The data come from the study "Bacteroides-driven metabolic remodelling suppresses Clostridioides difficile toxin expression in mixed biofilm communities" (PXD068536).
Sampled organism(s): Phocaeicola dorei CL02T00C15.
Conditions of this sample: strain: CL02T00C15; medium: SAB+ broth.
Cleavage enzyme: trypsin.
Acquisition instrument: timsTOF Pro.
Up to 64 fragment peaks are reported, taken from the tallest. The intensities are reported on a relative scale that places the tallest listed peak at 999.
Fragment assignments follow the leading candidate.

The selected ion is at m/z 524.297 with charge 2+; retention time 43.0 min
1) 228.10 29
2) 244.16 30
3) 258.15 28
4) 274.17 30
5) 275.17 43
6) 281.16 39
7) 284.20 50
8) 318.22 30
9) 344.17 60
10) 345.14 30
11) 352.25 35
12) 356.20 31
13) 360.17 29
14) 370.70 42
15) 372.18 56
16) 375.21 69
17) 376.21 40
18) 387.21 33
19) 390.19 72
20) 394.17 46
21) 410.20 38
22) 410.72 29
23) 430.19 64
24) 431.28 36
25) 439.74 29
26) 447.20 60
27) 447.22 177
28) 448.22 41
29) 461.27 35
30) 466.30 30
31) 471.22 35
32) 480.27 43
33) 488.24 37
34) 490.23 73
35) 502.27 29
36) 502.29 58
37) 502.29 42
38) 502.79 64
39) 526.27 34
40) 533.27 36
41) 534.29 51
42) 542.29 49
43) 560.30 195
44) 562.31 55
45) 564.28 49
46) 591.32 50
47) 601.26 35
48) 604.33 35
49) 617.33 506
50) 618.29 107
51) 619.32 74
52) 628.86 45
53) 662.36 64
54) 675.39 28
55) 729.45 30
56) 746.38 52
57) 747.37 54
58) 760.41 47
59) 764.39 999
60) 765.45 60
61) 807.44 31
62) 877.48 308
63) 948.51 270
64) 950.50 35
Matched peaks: {"y2-NH3": 258.15, "y2": 275.17, "b3": 284.20, "y3-H2O": 372.18, "internal FGLG": 375.21, "y3": 390.19, "y4-NH3": 430.19, "y4": 447.22, "y5-H2O": 542.29, "y5": 560.30, "y6": 617.33, "y7-H2O": 746.38, "y7-NH3": 747.37, "y7": 764.39, "y8": 877.48, "y9": 948.51}
Rank 1: VAIFGLGDQK (99%)
PTMs: none
Theoretical neutral mass: 1046.5760 Da
Matched intensity: 59%
Cleavages seen: 8 of 9
Protein: Flavodoxin (CE91St7_23810, A0A076J6F5)
Protein positions: 84-93
Observed mass: 1046.579 Da